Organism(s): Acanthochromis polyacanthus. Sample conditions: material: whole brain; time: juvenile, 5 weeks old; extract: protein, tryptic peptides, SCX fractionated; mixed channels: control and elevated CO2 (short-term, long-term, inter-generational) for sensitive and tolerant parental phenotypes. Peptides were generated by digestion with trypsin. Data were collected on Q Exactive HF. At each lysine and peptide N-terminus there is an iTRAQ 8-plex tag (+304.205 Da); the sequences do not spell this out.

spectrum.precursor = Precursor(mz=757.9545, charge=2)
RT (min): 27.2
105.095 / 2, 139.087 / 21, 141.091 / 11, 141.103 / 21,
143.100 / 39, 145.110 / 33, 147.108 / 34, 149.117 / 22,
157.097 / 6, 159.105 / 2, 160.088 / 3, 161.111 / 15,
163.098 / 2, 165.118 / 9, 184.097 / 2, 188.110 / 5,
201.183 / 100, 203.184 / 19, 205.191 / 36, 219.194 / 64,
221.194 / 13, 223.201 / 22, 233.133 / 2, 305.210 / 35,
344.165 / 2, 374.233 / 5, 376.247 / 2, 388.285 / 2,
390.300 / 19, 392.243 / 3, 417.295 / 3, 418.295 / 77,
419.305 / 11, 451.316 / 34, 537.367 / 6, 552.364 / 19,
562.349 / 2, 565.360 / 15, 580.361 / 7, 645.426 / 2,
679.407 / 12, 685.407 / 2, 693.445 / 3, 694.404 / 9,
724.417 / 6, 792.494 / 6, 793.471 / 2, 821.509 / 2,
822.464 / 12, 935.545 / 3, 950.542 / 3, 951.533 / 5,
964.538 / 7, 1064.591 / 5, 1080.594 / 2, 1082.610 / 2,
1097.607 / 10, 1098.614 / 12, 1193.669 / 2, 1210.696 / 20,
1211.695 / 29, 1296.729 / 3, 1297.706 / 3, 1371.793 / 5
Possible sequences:
- IFEQIEK, probability 99%
Theoretical neutral mass: 1513.8966 Da | Error: -1.4 ppm | Matched intensity: 29% | Bonds covered: 6 of 6 | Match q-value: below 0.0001 | Precursor neutral mass: 1513.894 Da | Residues whose order the peaks leave open: none
Marked peaks: whole tag = 305.210, a1 = 390.300, b1 = 418.295, y1 = 451.316, a2 = 537.367, y2-18 = 562.349, b2 = 565.360, y2 = 580.361, y3 = 693.445, b3 = 694.404, y4 = 821.509, b4 = 822.464, b5 = 935.545, y5 = 950.542, b6 = 1064.591, y6-17 = 1080.594, y6 = 1097.607, y6 isotope = 1098.614
Probable co-eluting peptide: IFNLGDTK, charge 2, m/z 758.46; its peaks: y2 = 552.364, b3 = 679.407, b4 = 792.494, y6 = 951.533, b6 = 964.538